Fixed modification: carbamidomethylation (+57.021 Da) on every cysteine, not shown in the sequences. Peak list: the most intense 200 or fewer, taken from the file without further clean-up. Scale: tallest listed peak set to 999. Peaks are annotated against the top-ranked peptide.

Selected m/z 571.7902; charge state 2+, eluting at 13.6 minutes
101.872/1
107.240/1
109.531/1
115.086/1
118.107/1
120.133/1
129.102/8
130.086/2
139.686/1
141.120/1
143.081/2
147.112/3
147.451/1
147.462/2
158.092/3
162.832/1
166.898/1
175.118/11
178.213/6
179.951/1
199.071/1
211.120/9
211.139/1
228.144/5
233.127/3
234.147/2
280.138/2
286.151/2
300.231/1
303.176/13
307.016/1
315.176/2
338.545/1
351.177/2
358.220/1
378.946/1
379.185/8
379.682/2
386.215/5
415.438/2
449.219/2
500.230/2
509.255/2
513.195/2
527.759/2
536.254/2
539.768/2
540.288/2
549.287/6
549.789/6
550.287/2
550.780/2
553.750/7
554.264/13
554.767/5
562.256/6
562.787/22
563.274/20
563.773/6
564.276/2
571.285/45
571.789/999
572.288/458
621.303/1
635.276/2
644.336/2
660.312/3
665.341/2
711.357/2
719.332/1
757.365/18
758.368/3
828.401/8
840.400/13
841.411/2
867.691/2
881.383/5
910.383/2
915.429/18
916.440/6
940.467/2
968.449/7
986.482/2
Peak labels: 175.12 [y1], 303.18 [y3], 660.31 [y6], 757.37 [y7], 379.19 [y7^2+], 828.40 [y8], 915.43 [y9], 228.14 [b2], 315.18 [b3], 386.22 [b4], 711.36 [b7], 840.40 [b8], 449.22 [b9^2+], 968.45 [b10], 158.09 [y1-NH3], 286.15 [y3-NH3], 527.76 [y10-NH3^2+], 211.12 [b2-NH3], 358.22 [a4], 940.47 [a10], 562.79 [precursor-H2O^2+], 571.79 [precursor^2+], 379.68 [y7^2+ 13C], 572.29 [precursor^2+ 13C], 758.37 [y7 13C], 841.41 [b8 13C], 916.44 [y9 13C]
Interpretation: ARSAPPMEGAR (99%)
Elemental formula: C46H79N17O15S
Calculated mass: 1141.5662 Da
Precursor mass error: -0.3 ppm
Cleavages seen: 8 of 10
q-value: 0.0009
Precursor neutral mass: 1141.566 Da

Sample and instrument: Conditions of this sample: run type: standard; material: synthetic tryptic peptide pool. The spectra come from Orbitrap Fusion ETD, and fragmentation was by HCD. Sample: chemically synthesised peptides.